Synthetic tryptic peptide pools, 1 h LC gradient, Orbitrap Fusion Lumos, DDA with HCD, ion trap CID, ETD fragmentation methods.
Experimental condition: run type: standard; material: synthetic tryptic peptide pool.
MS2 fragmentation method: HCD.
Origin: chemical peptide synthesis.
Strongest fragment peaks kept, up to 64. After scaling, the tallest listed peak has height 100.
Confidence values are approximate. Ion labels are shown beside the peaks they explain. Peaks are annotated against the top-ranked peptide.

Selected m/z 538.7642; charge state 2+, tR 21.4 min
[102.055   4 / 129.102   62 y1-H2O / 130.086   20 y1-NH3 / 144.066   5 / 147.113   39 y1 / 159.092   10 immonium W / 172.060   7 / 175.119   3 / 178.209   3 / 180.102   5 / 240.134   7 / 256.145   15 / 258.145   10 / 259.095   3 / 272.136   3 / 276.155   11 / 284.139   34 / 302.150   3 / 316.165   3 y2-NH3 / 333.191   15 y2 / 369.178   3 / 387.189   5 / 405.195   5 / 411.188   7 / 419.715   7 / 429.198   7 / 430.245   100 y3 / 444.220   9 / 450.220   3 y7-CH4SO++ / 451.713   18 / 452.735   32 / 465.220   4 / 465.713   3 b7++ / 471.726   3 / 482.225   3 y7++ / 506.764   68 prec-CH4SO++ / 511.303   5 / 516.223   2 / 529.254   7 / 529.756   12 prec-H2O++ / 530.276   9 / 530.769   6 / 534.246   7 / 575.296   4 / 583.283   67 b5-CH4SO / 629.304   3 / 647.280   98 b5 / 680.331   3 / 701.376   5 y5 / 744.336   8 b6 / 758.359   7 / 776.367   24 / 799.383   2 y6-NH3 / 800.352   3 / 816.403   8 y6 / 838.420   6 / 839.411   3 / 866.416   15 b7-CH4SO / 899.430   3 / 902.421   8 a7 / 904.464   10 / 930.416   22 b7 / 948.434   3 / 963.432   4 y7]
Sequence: LM[Oxidation]DRDPWK - 0.99
Mods: oxidation on M2 | Formula: C47H73N13O14S | Theoretical neutral mass: 1075.5121 Da | Backbone bonds with an ion: 6 of 7 | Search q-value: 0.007